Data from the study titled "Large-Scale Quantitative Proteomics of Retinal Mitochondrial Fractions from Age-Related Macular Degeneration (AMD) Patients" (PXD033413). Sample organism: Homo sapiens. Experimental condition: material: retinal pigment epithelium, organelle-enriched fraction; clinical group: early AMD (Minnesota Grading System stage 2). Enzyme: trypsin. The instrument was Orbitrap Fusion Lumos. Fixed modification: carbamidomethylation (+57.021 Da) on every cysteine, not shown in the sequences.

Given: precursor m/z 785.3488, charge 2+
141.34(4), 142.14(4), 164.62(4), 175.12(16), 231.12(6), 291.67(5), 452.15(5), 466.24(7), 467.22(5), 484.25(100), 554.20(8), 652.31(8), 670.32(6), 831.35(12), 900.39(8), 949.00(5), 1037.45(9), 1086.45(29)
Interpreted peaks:
ion	m/z
y1 +R	175.12
y4 +PPD	484.25
y7 +DWD	900.39
y8 +H	1037.45
b6	670.32
b9 +DWD	1086.45
y4-H2O	466.24
y4-NH3	467.22
b6-H2O	652.31
int(HDWD)	554.20
Best match: SSTEKHDWDPPDR [90%]
Monoisotopic mass: 1568.6855 Da
Explained intensity: 81%
Backbone bonds with an ion: 4 of 12
Observed mass: 1568.683 Da